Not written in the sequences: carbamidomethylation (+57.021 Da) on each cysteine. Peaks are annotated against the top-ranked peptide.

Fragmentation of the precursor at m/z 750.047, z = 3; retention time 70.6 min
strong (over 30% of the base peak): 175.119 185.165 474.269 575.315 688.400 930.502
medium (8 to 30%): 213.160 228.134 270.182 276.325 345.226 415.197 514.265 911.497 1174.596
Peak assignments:
175.119: y1 +R
345.226: y3 +AV
474.269: y4 +E
575.315: y5 +T
688.400: y6 +L
930.502: y9 +GGQ
213.160: b2 +LV
270.182: b3 +G
911.497: b10
185.165: a2
228.134: int. VGA
415.197: int. PPGY
514.265: int. PPGYV
Candidate peptides:
- LVGAPPGYVGYDEGGQLTEAVR: 90%
Mods: none
Formula: C100H154N26O33
Calculated monoisotopic mass: 2247.1172 Da
Cleavages seen: 9 of 21
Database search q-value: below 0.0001
Source protein: Chaperone protein ClpB (clpB_1, A0A4Y4B7Q1)
Precursor neutral mass: 2247.119 Da
Residues the ladder does not order: L1-V2, A4-G10, Y11-E13, G14-Q16, A20-V21

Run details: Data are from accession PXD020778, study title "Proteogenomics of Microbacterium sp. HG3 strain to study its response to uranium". The sample was obtained from Microbacterium sp. Sample details: strain: HG3. Protease used: trypsin. Run on Q Exactive HF.